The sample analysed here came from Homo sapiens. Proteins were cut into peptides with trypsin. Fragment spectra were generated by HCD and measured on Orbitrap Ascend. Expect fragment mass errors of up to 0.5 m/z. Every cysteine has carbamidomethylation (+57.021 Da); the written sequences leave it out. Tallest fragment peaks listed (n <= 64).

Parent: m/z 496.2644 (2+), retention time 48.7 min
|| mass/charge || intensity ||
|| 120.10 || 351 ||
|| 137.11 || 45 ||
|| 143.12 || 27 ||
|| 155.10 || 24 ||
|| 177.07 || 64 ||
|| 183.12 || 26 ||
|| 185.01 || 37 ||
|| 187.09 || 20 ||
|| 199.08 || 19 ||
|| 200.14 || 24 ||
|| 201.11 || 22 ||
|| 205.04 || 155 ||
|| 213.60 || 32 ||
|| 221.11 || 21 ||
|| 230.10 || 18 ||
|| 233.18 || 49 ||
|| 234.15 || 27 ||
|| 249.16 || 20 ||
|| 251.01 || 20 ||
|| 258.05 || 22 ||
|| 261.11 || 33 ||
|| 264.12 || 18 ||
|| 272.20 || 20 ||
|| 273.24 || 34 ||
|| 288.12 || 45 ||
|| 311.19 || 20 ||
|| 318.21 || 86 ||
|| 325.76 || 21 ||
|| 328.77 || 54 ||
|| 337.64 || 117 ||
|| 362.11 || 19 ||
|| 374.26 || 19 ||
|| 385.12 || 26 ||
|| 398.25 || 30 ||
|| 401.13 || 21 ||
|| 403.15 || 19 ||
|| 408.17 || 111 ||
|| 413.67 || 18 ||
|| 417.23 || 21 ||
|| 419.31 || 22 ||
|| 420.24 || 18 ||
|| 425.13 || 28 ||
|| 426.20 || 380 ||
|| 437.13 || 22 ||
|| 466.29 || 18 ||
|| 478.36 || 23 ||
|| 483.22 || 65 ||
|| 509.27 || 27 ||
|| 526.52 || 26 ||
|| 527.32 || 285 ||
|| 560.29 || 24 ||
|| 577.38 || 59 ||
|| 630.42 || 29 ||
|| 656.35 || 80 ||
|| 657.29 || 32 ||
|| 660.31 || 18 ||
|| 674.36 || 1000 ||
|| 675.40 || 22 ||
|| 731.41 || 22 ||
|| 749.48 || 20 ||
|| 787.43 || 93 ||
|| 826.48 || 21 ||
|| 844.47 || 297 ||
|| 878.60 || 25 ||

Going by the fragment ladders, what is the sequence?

Charge 2+ and m/z 496.2644 put the neutral mass of the precursor at 990.514 Da.

y fragments, read from the C-terminus, starting with one water and one proton (19.018):
y 185.01: +165.99 = an open gap
y 272.20: +87.19 = S
y 426.20: +154.00 = a gap, perhaps G + P
y 527.32: +101.12 = T
y 674.36: +147.04 = F
y 787.43: +113.07 = L/I
y 844.47: +57.04 = G
The last y ion falls 147.05 short of MH+, which corresponds to F

b series (read from the N-terminus; start 1.007, a proton):
b2 205.04: +204.03 = a gap, perhaps F + G, or G + M(+15.99)
b3 318.21: +113.17 = L/I

The steps fix FGLFT[154.00 Da]S[165.99 Da], where a mass stands for residues that they leave open. Each L may be isoleucine.

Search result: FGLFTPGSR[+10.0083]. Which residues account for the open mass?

- PG: calculated 154.074, observed 154.00
- R[+10.0083]: calculated 166.109, observed 165.99
Whole peptide: calculated 990.516 Da, measured 990.514.

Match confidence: 0.99
Peak annotations: 185.01 = y1, 272.20 = y2, 426.20 = y4, 213.60 = y4 2+, 527.32 = y5, 674.36 = y6, 337.64 = y6 2+, 787.43 = y7, 844.47 = y8, 205.04 = b2, 318.21 = b3, 311.19 = y3-H2O, 408.17 = y4-H2O, 509.27 = y5-H2O, 656.35 = y6-H2O, 826.48 = y8-H2O, 187.09 = b2-H2O, 177.07 = a2, 675.40 = y6 isotope